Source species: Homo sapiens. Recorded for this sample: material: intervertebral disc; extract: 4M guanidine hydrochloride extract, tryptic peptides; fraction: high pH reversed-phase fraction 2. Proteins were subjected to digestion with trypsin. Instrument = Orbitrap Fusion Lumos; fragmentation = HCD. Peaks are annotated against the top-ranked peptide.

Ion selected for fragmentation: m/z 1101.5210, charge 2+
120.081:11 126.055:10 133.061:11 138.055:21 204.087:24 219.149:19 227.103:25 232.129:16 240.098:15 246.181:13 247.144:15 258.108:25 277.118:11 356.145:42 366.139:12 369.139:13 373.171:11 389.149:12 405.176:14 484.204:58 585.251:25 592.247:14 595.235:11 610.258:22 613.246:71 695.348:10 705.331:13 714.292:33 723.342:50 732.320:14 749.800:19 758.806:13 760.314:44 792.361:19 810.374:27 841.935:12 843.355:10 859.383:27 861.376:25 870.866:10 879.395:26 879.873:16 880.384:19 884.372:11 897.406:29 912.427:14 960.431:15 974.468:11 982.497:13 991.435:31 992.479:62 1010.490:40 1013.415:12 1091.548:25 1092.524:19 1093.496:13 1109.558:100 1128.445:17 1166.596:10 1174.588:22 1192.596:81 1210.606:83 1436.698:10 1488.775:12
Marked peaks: y2 246.181; b3 389.149; b13-H2O++ 749.800; b13++ 758.806; y15++ 841.935; b15-H2O++ 870.866; b15++ 879.873; b7 884.372; b8 1013.415; parent-H2O++ 1092.524; b9 1128.445; y14 1488.775
Peptide call: C[+57.0215]EVMH[+57.0215]GIEDSEATLEVVVK, uncertain